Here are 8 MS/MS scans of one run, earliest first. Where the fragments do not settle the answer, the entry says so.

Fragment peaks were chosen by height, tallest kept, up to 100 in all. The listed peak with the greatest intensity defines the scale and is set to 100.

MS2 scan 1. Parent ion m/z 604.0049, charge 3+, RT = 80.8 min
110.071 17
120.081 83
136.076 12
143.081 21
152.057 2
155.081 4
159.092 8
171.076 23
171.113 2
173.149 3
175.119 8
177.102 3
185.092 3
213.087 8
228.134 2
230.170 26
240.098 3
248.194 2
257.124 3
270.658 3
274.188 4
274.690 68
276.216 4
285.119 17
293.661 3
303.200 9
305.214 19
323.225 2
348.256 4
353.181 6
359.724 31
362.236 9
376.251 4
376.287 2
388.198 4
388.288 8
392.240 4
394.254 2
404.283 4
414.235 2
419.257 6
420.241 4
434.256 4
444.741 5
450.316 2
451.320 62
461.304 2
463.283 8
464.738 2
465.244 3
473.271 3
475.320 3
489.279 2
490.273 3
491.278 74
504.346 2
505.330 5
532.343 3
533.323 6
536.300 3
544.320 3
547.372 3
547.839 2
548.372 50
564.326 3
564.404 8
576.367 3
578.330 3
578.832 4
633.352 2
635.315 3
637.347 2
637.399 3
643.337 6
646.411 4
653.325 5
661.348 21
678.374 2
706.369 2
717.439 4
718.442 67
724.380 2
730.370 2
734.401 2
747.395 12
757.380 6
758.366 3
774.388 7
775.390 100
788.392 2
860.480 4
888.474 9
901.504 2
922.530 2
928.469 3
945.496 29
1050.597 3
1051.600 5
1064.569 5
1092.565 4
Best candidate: (tmtpro)-GEP(ox)GNIGFP(ox)GPK(tmtpro)
Est. probability: 75%
Peak identities: 775.390 b(5) | 120.081 F immonium | 491.278 b(2) | 274.690 y(2)++ | 718.442 y(4) | 451.320 y(1) | 548.372 y(2) | 359.724 y(4)++ | 945.496 b(7) | 171.076 internal-P(ox)G | 143.081 internal-P(ox)G-CO | 661.348 b(4) | 305.214 tag ion | 285.119 internal-P(ox)GN | 747.395 a(5) | 303.200 y(3)++ | 888.474 b(6) | 362.236 b(1) | 463.283 a(2) | 757.380 b(5)-H2O | 643.337 b(4)-H2O | 1064.569 a(8) | 155.081 internal-GP | 860.480 a(6) | 1092.565 b(8) | 473.271 b(2)-H2O | 928.469 b(7)-NH3 | 758.366 b(5)-NH3 | 171.113 internal-IG | 228.134 internal-NI | 633.352 a(4) | 922.530 y(6)

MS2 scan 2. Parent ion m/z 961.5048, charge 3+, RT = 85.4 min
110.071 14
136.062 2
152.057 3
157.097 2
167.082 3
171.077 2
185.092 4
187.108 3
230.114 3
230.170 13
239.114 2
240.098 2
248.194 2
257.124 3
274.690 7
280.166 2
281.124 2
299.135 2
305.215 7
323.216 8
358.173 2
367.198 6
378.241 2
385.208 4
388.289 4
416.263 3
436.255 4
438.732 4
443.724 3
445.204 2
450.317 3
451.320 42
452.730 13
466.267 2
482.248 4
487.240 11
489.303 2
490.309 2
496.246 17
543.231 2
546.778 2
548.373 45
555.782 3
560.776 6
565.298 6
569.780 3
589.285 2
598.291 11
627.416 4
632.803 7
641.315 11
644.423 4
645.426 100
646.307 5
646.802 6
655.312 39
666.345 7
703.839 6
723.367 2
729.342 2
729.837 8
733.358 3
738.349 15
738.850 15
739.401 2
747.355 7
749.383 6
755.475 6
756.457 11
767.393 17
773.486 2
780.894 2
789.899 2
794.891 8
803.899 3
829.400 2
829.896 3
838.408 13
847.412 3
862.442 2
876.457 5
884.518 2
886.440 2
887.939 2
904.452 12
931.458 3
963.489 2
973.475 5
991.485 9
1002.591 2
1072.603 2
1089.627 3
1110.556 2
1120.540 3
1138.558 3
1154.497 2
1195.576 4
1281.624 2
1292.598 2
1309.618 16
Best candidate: (tmtpro)-METTHSFGNPSISVSTQQPPK(tmtpro) selected as M+1
Est. probability: 99%
Peak identities: 645.426 y(3) | 548.373 y(2) | 451.320 y(1) | 655.312 b(9)++ | 767.393 b(4) | 496.246 b(6)++ | 1309.618 b(9) | 738.850 b(11)-H2O++ iso1 | 738.349 b(11)-H2O++ | 110.071 H immonium | 838.408 b(13)-H2O++ | 452.730 b(5)++ | 904.452 b(5) | 756.457 y(4)-NH3 | 598.291 b(8)++ | 487.240 b(6)-H2O++ | 991.485 b(6) | 323.216 y(3)++ | 794.891 b(12)-H2O++ | 747.355 b(11)++ | 666.345 b(3) | 305.215 tag ion | 274.690 y(2)++ | 560.776 b(7)-H2O++ | 755.475 y(4)-H2O | 703.839 b(10)++ | 565.298 b(2) | 749.383 b(4)-H2O | 646.802 b(9)-NH3++ | 646.307 b(9)-H2O++ | 876.457 a(5) | 973.475 b(6)-H2O | 185.092 internal-PS | 436.255 b(1) | 385.208 internal-PSIS | 627.416 y(3)-H2O | 1195.576 b(8) | 569.780 b(7)++ | 230.114 internal-TQ | 847.412 b(13)++ | 167.082 internal-PS-H2O | 257.124 internal-QQ | 443.724 b(5)-H2O++ | 1089.627 y(7) | 1120.540 b(7)-H2O | 1138.558 b(7) | 803.899 b(12)++ | 931.458 b(15)-H2O++ | 187.108 internal-SV | 1281.624 a(9) | 239.114 internal-TH | 157.097 internal-PS-CO | 963.489 a(6) | 887.939 b(14)-H2O++ | 773.486 y(4) | 589.285 b(8)-H2O++ | 445.204 internal-STQQ | 739.401 a(4) | 358.173 internal-TQQ | 281.124 internal-NPS-H2O | 1072.603 y(7)-NH3 | 299.135 internal-NPS | 886.440 b(5)-H2O | 884.518 y(5)-NH3 | 1110.556 a(7) | 1292.598 b(9)-NH3 | 1002.591 y(6)

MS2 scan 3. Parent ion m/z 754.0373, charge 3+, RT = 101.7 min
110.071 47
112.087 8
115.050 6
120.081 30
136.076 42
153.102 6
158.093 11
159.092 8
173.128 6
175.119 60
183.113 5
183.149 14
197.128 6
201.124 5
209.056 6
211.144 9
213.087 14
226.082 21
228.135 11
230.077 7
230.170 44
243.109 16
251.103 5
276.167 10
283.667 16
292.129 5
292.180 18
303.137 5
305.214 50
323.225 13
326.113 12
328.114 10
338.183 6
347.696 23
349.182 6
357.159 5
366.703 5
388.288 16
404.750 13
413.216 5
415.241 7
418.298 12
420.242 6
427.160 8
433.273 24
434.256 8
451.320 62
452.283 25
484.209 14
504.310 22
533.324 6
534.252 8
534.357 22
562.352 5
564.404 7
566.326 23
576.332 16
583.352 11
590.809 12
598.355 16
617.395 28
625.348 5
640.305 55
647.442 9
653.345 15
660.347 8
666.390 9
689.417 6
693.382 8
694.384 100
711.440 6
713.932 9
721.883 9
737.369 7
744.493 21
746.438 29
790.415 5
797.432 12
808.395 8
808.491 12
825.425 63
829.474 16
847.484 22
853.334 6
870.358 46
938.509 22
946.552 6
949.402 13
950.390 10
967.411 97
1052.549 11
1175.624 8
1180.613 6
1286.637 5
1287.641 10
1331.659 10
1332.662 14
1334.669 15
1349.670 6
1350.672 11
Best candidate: (tmtpro)-FNQMLNQIPN(deam)DYQSSR
Est. probability: 90%
Peak identities: 694.384 b(3) | 967.411 y(8) | 825.425 b(4) | 175.119 y(1) | 640.305 y(5) | 305.214 tag ion | 870.358 y(7) | 136.076 Y immonium | 120.081 F immonium | 452.283 b(1) | 566.326 b(2) | 938.509 b(5) | 484.209 y(8)++ | 949.402 y(8)-H2O | 797.432 a(4) | 158.093 y(1)-NH3 | 1052.549 b(6) | 950.390 y(8)-NH3 | 328.114 internal-PN(deam)D | 666.390 a(3) | 808.395 b(4)-NH3 | 112.087 R-NH3 immonium | 853.334 y(7)-NH3 | 1180.613 b(7) | 349.182 y(3)

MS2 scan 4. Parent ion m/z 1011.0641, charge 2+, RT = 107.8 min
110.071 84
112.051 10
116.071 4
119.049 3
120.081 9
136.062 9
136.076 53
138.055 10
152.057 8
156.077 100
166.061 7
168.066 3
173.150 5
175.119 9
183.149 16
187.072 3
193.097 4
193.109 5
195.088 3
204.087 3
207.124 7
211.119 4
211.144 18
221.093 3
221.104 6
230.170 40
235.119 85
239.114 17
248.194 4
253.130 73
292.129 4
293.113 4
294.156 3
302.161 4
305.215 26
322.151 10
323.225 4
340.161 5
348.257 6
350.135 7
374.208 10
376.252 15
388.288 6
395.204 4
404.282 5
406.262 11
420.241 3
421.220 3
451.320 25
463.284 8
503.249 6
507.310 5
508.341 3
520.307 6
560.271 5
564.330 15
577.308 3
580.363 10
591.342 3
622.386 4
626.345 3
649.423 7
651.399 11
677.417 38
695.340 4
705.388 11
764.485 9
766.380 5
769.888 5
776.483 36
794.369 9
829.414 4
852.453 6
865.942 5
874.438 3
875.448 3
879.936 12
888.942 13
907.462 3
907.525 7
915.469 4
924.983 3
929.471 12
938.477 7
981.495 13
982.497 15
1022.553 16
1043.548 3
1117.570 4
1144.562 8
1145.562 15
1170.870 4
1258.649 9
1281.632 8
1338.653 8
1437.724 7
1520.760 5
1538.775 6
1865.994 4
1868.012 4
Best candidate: (tmtpro)-ASGANFEYIIAEK(tmtpro)
Est. probability: 99%
Peak identities: 136.076 Y immonium | 305.215 tag ion | 451.320 y(1) | 376.252 b(1) | 982.497 b(7) iso1 | 981.495 b(7) | 705.388 b(5) | 651.399 y(3) | 580.363 y(2) | 764.485 y(4) | 120.081 F immonium | 463.284 b(2) | 1144.562 b(8) | 348.257 a(1) | 852.453 b(6) | 520.307 b(3) | 591.342 b(4)

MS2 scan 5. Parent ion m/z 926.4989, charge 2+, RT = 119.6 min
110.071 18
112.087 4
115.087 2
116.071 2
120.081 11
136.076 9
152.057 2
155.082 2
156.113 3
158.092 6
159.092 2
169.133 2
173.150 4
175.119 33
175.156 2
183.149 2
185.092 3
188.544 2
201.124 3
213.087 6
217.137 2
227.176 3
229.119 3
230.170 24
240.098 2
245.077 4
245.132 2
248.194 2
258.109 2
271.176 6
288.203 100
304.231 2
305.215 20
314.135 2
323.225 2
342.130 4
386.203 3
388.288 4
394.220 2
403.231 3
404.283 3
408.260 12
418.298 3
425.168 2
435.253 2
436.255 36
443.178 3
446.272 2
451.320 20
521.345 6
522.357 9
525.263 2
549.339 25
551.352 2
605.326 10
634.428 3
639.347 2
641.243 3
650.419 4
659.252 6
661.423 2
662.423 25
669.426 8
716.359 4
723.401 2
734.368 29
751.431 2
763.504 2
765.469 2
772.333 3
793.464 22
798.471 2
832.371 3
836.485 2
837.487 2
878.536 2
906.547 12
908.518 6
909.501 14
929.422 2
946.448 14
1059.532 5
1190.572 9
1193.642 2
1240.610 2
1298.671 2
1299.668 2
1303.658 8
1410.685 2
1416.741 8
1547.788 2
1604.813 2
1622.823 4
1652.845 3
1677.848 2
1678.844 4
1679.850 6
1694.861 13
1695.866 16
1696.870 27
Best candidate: (tmtpro)-MIIMLPDETTDLR
Est. probability: 99%
Peak identities: 288.203 y(2) | 436.255 b(1) | 175.119 y(1) | 734.368 y(6) | 662.423 b(3) | 549.339 b(2) | 793.464 b(4) | 305.215 tag ion | 946.448 y(8) | 408.260 a(1) | 906.547 b(5) | 605.326 y(5) | 1190.572 y(10) | 1303.658 y(11) | 1416.741 y(12) | 659.252 internal-PDETTD | 521.345 a(2) | 158.092 y(1)-NH3 | 213.087 internal-PD | 271.176 y(2)-NH3 | 1059.532 y(9) | 342.130 internal-PDE | 112.087 R-NH3 immonium | 716.359 y(6)-H2O | 245.077 internal-DE | 201.124 internal-DL-CO | 403.231 y(3) | 443.178 internal-PDET | 386.203 y(3)-NH3 | 832.371 y(7)-NH3 | 227.176 internal-II | 229.119 internal-DL | 634.428 a(3) | 185.092 internal-PD-CO | 929.422 y(8)-NH3 | 765.469 a(4) | 245.132 internal-IM | 217.137 internal-IM-CO

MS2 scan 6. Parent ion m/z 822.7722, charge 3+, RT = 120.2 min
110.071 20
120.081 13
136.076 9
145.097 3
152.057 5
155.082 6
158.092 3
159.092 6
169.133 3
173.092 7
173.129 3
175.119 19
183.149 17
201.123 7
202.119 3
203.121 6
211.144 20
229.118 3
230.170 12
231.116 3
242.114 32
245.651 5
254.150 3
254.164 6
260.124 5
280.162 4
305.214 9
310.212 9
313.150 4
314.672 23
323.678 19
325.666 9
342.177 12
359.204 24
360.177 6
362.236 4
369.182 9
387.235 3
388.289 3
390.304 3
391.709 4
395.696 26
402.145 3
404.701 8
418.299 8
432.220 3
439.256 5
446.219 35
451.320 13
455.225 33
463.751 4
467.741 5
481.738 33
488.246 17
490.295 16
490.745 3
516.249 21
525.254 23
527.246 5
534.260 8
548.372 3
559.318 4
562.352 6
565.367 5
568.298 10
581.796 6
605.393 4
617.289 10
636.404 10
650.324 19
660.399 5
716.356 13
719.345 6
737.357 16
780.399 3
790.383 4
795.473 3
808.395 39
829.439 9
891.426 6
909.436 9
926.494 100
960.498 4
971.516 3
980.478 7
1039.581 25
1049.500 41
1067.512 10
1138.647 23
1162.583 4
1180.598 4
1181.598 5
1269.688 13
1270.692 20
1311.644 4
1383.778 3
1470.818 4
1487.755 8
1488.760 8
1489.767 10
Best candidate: (tmtpro)-GQC(cam)SATASLM(ox)VLPLVEEPSR selected as M+1
Est. probability: 90%
Peak identities: 926.494 y(8) | 1049.500 b(8)-H2O | 808.395 b(5) | 242.114 internal-SAT-H2O | 1039.581 y(9) | 359.204 y(3) | 1138.647 y(10) | 175.119 y(1) | 650.324 b(3) | 488.246 y(4) | 737.357 b(4) | 490.295 b(2) | 716.356 y(6) | 342.177 y(3)-NH3 | 568.298 internal-PLVEE | 617.289 y(5) | 1067.512 b(8) | 310.212 internal-VLP | 305.214 tag ion | 829.439 y(7) | 909.436 b(6) | 980.478 b(7) | 719.345 b(4)-H2O | 891.426 b(6)-H2O | 1181.598 b(9) iso1 | 260.124 internal-SAT | 439.256 internal-PLVE | 790.383 b(5)-H2O | 463.751 y(8)++ | 1180.598 b(9) | 1162.583 b(9)-H2O | 362.236 b(1) | 158.092 y(1)-NH3 | 780.399 a(5)

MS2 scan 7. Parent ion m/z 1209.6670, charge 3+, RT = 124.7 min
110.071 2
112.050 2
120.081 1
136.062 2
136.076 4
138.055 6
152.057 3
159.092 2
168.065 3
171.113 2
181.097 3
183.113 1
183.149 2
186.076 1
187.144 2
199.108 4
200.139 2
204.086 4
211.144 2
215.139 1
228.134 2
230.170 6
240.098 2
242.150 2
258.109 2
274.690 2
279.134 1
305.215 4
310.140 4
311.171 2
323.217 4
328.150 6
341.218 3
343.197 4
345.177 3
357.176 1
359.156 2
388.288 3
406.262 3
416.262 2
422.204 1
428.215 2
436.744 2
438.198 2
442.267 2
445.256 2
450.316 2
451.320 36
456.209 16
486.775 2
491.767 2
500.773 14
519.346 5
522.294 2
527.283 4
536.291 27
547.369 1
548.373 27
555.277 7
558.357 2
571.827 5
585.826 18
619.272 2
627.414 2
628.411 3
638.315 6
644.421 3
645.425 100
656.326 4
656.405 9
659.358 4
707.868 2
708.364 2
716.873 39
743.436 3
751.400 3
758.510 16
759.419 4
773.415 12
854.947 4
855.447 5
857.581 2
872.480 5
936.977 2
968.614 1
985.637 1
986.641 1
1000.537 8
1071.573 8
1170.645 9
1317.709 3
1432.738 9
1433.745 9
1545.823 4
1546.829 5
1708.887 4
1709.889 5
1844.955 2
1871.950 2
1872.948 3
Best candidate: (tmtpro)-TIHSEQAVFDIYYPTEQVTIQVLPPK(tmtpro) selected as M+2
Est. probability: 99%
Peak identities: 645.425 y(3) | 716.873 b(10)++ | 451.320 y(1) | 536.291 b(7)++ | 548.373 y(2) | 585.826 b(8)++ | 456.209 internal-PTEQ | 758.510 y(4) | 500.773 b(6)++ | 773.415 b(11)++ | 1433.745 b(10) iso1 | 1170.645 b(8) | 656.405 b(3) | 1432.738 b(10) | 1071.573 b(7) | 1000.537 b(6) | 555.277 internal-PTEQV | 328.150 internal-PTE | 855.447 b(12)++ iso1 | 872.480 b(5) | 519.346 b(2) | 1546.829 b(11) iso1 | 1709.889 b(12) iso1 | 310.140 internal-PTE-H2O | 136.076 Y immonium | 854.947 b(12)++ | 305.215 tag ion | 343.197 internal-TIQ | 199.108 internal-PT | 527.283 b(7)-H2O++ | 1545.823 b(11) | 1708.887 b(12) | 656.326 internal-PTEQVT | 659.358 b(9)++ | 323.217 y(3)++ | 1317.709 b(9) | 628.411 a(3) | 743.436 b(4) | 406.262 b(1) | 181.097 internal-PT-H2O | 1872.948 b(13) iso1 | 341.218 internal-IQV | 708.364 b(10)-NH3++ | 428.215 internal-EQAV | 442.267 internal-QVTI | 228.134 internal-QV | 171.113 internal-AV | 200.139 internal-QV-CO | 1871.950 b(13) | 183.149 internal-LP-CO | 274.690 y(2)++ | 240.098 internal-EQ-H2O | 627.414 y(3)-H2O | 242.150 internal-IQ | 258.109 internal-EQ | 707.868 b(10)-H2O++ | 110.071 H immonium | 211.144 internal-LP | 187.144 internal-TI-CO | 436.744 b(5)++ | 491.767 b(6)-H2O++ | 359.156 internal-TEQ | 857.581 y(5) | 120.081 F immonium | 986.641 y(6) iso1 | 215.139 internal-TI | 968.614 y(6)-NH3 | 357.176 internal-EQV | 985.637 y(6)

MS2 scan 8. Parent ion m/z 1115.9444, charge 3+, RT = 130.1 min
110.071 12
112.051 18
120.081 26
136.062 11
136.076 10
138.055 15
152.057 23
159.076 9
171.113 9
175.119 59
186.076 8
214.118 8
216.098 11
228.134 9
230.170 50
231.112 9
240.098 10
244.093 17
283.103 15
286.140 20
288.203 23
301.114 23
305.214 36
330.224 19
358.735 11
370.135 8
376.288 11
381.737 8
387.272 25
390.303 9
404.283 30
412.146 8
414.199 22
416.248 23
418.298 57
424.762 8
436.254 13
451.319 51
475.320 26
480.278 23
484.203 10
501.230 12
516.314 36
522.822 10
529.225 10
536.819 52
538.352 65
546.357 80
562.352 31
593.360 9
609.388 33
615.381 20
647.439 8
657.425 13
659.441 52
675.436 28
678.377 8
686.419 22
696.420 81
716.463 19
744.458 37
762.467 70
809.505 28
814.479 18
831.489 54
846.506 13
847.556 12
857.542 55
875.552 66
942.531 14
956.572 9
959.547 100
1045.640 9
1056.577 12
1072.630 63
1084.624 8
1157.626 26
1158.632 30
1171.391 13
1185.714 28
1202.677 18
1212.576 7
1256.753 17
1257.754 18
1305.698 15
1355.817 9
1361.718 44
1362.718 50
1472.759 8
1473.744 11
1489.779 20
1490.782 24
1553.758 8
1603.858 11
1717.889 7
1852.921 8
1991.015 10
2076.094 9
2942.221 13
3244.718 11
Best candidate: (tmtpro)-IQIGDQIIAVDGTNLQGFTNQQAVEVLR selected as M+1
Est. probability: 98%
Peak identities: 959.547 b(6) | 546.357 b(2) | 1072.630 b(7) | 175.119 y(1) | 418.298 b(1) | 831.489 b(5) | 659.441 b(3) | 1362.718 y(12) iso1 | 1361.718 y(12) | 305.214 tag ion | 516.314 y(4) | 1158.632 y(10) iso1 | 1185.714 b(8) | 1157.626 y(10) | 120.081 F immonium | 387.272 y(3) | 1490.782 y(13) iso1 | 301.114 internal-GDQ | 288.203 y(2) | 414.199 internal-QIGD | 686.419 y(6) | 1489.779 y(13) | 286.140 internal-IGD | 615.381 y(5) | 716.463 b(4) | 814.479 y(7) | 1257.754 b(9) iso1 | 1256.753 b(9) | 942.531 y(8) | 1056.577 y(9) | 1355.817 b(10) | 390.303 a(1) | 1472.759 y(13)-NH3

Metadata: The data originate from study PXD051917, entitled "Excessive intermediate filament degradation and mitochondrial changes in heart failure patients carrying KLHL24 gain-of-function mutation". Organism: Homo sapiens. Proteolysis was carried out with trypsin. Precursors were fragmented using HCD; instrument: Orbitrap Exploris 480.